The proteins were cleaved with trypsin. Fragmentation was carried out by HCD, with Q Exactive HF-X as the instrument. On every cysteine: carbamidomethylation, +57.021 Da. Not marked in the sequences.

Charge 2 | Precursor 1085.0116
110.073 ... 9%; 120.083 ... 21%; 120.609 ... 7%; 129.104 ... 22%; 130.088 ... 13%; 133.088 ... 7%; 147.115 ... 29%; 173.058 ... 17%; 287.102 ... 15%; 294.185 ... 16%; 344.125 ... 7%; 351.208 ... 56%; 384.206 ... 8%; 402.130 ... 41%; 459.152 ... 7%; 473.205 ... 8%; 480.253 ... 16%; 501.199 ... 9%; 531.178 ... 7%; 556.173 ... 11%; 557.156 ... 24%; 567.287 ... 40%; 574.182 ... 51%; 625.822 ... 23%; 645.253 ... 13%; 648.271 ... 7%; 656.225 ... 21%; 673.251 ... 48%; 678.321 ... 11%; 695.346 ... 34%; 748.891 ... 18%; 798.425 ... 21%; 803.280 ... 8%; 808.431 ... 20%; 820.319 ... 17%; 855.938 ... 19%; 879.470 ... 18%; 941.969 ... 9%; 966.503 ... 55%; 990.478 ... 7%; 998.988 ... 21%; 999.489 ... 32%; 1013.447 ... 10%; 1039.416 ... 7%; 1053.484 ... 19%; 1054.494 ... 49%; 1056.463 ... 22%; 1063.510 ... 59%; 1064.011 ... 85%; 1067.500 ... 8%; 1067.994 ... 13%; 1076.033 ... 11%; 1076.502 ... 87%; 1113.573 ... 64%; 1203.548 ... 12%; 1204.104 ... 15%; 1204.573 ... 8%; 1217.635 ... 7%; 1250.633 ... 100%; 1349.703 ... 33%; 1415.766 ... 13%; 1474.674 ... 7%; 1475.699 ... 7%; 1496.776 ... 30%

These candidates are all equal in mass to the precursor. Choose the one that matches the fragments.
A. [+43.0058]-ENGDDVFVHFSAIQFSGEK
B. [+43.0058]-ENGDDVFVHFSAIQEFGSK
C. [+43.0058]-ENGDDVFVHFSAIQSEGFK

Choose C, [+43.0058]-ENGDDVFVHFSAIQSEGFK.

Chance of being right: 90%
Assigned peaks: 1250.633 [y11], 1076.502 [precursor-NH3++], 1113.573 [y10], 351.208 [y3], 966.503 [y9], 574.182 [b5], 673.251 [b6], 402.130 [int. NGDD], 567.287 [y5], 695.346 [y6], 1349.703 [y12], 999.489 [y18++ 13C], 1496.776 [y13], 147.115 [y1], 557.156 [b5-NH3], 625.822 [y11++], 129.104 [y1-H2O], 120.083 [F immonium], 998.988 [y18++], 656.225 [b6-NH3], 798.425 [y14++], 808.431 [y7], 855.938 [y15++], 879.470 [y8], 748.891 [y13++], 820.319 [b7], 173.058 [b1], 294.185 [y2], 480.253 [y4], 287.102 [b2], 645.253 [a6], 130.088 [y1-NH3], 556.173 [b5-H2O], 678.321 [y6-NH3], 110.073 [H immonium], 941.969 [y17++], 384.206 [int. FVH], 459.152 [b4], 1474.674 [b13], 1039.416 [b9-NH3], 344.125 [b3], 990.478 [y18-NH3++]